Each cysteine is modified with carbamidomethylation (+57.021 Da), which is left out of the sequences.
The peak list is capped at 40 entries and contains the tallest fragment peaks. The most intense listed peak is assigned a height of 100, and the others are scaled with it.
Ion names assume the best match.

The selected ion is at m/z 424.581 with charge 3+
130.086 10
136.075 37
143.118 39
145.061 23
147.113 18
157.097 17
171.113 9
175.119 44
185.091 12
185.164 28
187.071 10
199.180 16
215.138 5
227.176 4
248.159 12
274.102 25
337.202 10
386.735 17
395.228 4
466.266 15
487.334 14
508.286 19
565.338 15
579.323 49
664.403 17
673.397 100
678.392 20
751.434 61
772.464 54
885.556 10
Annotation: y1 +R = 175.119; y4 +IAK = 487.334; y6 +GE = 673.397; y6^2 = 337.202; y7 +V = 772.464; y7^2 = 386.735; y8 +L = 885.556; b2 +SG = 145.061; b3 +E = 274.102; VG internal = 157.097; GE internal = 187.071; IL-CO internal = 199.180; IL internal = 227.176
Top candidate: SGEILVGEIAKR
Posterior probability: 99%
Chemical formula: C55H98N16O18
Explained intensity: 48%
Bonds covered: 7 of 11
Neutral mass: 1270.721 Da
Stretches of unproven order: S1-G2, G7-E8, I9-K11

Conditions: Ancient dental calculus from individuals at archaeological sites in the Eastern Eurasian steppe was analysed by shotgun proteomics to detect dietary milk proteins. The aim was to date the onset of ruminant and horse dairying across about 5000 years. Dental calculus demineralized, proteins extracted with a modified SP3 protocol, digested and analysed by LC-MS/MS on a Thermo Q Exactive. Conditions of this sample: organism: Homo sapiens (ancient); material: dental calculus; extract: demineralized, SP3 protein extraction. The protease used was trypsin. Source instrument: Q Exactive.